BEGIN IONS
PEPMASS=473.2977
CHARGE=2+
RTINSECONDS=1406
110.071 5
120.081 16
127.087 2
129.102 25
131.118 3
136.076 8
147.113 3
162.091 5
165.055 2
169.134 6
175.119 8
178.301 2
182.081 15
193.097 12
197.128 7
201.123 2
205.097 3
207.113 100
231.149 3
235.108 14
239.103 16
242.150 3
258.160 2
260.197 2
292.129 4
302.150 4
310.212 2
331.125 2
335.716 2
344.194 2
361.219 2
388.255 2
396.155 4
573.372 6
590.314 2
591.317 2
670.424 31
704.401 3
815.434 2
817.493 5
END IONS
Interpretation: KFPVISVR
ID confidence: 99%
Chemical formula: C45H76N12O10 | Calculated mass: 944.5807 Da | Share of listed intensity explained: 22% | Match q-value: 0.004 | Protein: Phospholipase B-like (O3P69_020097, A0AAW0TJR1) | Taxon: Scylla paramamosain | Precursor neutral mass: 944.581 Da | Order not fixed by the main ion series: V4-I5, S6-V7
Marked peaks: y(1)+ (175.119) | y(3)+ (361.219) | y(5)+ (573.372) | y(6)+ (670.424) | y(6)++ (335.716) | y(7)+ (817.493) | y(3)-NH3+ (344.194) | b(2)-H2O+ (258.160) | int(PVI) (310.212) | F immonium (120.081)

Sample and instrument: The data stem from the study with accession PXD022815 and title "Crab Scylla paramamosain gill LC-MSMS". Material from Scylla paramamosain was analysed. The protease used was trypsin. Instrument = Orbitrap Fusion Lumos; fragmentation = HCD.